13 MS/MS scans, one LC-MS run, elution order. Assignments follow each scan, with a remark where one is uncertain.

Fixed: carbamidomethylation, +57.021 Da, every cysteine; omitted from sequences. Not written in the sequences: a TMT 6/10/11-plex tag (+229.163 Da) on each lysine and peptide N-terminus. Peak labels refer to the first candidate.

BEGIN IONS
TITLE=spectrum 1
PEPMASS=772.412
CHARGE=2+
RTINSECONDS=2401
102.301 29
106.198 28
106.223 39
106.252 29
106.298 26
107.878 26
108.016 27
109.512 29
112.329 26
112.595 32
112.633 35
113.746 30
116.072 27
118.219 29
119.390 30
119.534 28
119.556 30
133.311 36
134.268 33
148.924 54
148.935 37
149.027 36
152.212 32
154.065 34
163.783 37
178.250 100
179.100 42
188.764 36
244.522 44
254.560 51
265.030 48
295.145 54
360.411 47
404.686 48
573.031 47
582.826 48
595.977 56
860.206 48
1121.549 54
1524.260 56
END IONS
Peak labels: no ion series assigned
Peptide matches: no peptide assigned

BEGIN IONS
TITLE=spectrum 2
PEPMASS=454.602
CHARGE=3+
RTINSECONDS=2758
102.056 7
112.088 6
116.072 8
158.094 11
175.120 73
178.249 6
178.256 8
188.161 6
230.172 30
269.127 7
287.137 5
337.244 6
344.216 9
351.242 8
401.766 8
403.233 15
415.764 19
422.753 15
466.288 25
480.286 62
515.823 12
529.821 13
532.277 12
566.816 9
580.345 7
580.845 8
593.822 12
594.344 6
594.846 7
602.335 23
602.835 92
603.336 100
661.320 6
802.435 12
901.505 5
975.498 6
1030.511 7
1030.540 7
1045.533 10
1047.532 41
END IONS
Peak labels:
175.12 → y1
403.23 → y3
532.28 → y4
661.32 → y5
344.22 → b1
351.24 → b2++
415.76 → b3++
480.29 → b4++
529.82 → b5++
594.34 → b6++
158.09 → y1-NH3
287.14 → y2-NH3
102.06 → Imm-E
112.09 → Imm-R-NH3
230.17 → tag ion
594.85 → b6++ M+1
Peptide matches:
1) NKEEVER, 0.95

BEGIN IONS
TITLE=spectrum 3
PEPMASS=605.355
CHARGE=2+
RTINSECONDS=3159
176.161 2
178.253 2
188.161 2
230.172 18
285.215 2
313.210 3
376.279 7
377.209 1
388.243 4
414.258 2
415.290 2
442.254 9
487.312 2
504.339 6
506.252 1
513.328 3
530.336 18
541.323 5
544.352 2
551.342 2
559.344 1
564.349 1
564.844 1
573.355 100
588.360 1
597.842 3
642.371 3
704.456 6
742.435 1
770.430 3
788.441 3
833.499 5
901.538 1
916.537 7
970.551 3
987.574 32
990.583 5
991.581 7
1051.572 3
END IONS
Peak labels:
376.28 → y1
487.31 → b3
588.36 → b4
230.17 → tag ion
Peptide matches:
1) GLSTDMK, 0.30

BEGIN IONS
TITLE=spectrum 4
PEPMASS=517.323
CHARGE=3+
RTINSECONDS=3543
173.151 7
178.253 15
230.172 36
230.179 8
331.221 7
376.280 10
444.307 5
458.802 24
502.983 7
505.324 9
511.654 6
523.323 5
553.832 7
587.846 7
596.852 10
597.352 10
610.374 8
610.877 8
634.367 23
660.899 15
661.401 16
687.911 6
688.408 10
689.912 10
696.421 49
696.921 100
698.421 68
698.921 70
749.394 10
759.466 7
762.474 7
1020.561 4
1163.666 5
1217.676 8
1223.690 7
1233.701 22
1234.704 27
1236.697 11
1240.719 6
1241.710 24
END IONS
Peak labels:
376.28 → y1
505.32 → y2
553.83 → y5++
610.37 → y6++
331.22 → b1
444.31 → b2
523.32 → b5++
587.85 → b6++
230.17 → tag ion
610.88 → y6++ M+1
Peptide matches:
1) TLEDKEK, 0.55

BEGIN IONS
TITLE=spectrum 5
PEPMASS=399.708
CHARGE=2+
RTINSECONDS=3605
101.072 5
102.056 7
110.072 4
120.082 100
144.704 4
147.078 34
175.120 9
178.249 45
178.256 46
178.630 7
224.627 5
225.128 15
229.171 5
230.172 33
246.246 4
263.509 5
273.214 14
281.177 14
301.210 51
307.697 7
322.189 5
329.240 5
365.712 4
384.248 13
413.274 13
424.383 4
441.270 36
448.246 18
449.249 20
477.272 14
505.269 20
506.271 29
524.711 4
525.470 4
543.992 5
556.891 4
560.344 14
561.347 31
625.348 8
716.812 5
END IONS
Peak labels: no ion series assigned
Peptide matches: not identified

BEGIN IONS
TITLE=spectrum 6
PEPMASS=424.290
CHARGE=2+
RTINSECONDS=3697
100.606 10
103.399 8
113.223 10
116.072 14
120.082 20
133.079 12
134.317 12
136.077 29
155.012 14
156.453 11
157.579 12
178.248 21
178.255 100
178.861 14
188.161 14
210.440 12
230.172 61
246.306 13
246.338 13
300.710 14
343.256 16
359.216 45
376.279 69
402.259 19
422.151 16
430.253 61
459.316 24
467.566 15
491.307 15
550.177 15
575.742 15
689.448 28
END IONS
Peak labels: no ion series assigned
Peptide matches: none found

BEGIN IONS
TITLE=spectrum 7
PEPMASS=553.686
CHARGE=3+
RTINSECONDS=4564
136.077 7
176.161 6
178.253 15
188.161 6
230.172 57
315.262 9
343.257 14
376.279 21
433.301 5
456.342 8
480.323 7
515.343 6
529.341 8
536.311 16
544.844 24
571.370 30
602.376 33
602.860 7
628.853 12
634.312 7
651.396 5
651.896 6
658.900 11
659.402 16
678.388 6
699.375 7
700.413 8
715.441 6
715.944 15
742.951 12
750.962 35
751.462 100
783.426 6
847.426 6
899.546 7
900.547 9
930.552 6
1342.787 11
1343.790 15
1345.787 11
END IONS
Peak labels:
376.28 → y1
602.38 → y3
480.32 → y4++
544.84 → y5++
658.90 → y7++
343.26 → b1
456.34 → b2
571.37 → b3
700.41 → b4
529.34 → b5++
315.26 → a1
230.17 → tag ion
659.40 → y7++ M+1
Peptide matches:
1) LLDEKPEK, 0.95

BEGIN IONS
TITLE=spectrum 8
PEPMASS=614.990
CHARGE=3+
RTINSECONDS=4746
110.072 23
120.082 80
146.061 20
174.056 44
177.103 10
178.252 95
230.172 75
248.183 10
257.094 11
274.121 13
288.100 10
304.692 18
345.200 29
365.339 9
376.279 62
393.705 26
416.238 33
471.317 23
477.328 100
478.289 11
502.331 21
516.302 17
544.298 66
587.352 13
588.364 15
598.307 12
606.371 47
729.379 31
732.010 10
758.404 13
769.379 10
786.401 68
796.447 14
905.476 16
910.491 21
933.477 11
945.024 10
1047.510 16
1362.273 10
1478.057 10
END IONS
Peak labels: no ion series assigned
Peptide matches: unidentified

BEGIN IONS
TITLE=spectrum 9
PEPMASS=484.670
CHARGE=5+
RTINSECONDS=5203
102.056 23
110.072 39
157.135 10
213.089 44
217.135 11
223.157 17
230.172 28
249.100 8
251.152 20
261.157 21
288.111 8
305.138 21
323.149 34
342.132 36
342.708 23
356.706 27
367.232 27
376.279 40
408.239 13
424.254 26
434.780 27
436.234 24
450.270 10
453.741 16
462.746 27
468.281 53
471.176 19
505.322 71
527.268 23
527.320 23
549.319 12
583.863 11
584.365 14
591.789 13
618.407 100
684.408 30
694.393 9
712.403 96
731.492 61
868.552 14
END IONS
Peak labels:
376.28 → y1
505.32 → y2
618.41 → y3
731.49 → y4
868.55 → y5
434.78 → y5++
527.32 → y7++
583.86 → y8++
367.23 → b1
468.28 → b2
712.40 → b4
356.71 → b4++
462.75 → b6++
527.27 → b7++
591.79 → b8++
450.27 → b2-H2O
694.39 → b4-H2O
453.74 → b6-H2O++
684.41 → a4
213.09 → int PD
223.16 → int HL-CO
251.15 → int HL
323.15 → int GQH
342.13 → int PDE
436.23 → int IGQH
471.18 → int PDEE
102.06 → Imm-E
110.07 → Imm-H
230.17 → tag ion
584.37 → y8++ M+1
Peptide matches:
1) HTPFPDEEAIGQHLIEK, 0.99

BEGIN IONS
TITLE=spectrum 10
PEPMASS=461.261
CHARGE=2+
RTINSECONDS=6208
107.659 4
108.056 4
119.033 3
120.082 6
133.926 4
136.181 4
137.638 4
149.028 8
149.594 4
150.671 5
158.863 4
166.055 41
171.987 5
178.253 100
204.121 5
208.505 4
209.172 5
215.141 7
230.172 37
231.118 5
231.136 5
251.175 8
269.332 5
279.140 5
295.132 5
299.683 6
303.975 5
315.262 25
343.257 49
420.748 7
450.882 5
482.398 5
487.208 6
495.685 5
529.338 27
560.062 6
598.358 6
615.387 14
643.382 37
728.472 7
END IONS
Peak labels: no ion series assigned
Peptide matches: unknown

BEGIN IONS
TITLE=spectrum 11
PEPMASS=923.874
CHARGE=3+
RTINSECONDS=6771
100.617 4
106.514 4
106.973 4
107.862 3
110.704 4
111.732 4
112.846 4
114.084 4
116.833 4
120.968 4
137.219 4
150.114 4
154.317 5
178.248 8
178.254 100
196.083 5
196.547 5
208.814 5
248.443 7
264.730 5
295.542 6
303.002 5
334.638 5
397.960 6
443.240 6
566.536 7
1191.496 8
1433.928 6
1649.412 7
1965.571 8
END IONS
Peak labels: no ion series assigned
Peptide matches: not identified

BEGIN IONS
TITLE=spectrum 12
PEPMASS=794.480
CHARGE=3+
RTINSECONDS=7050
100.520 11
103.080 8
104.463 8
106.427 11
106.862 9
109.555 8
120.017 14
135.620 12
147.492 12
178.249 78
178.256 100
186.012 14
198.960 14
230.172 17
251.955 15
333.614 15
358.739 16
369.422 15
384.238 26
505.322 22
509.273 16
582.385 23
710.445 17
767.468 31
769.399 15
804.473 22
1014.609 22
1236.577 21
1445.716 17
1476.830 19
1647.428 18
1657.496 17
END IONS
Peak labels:
505.32 → y2
804.47 → y5
1014.61 → y7
582.39 → b4
710.45 → b5
767.47 → b6
230.17 → tag ion
Peptide matches:
1) AAPIQGVTLLSSPLEAVEK, 0.90

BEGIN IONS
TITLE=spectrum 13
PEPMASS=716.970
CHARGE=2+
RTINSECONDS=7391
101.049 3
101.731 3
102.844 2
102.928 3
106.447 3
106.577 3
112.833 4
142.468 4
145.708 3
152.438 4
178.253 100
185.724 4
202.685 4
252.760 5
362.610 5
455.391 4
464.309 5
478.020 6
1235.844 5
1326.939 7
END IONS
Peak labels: no ion series assigned
Peptide matches: no reliable match

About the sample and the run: Sample source (organism): Desulfitobacterium hafniense DCB-2. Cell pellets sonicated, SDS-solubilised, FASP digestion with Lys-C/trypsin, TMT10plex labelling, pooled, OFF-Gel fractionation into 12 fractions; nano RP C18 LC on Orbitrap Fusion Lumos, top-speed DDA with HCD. Recorded for this sample: strain: DCB-2; material: cells; extract: OFF-Gel peptide fraction; fraction: 03. Peptides were generated by digestion with trypsin. The mass spectrometer used was Orbitrap Fusion Lumos, with HCD as the fragmentation method.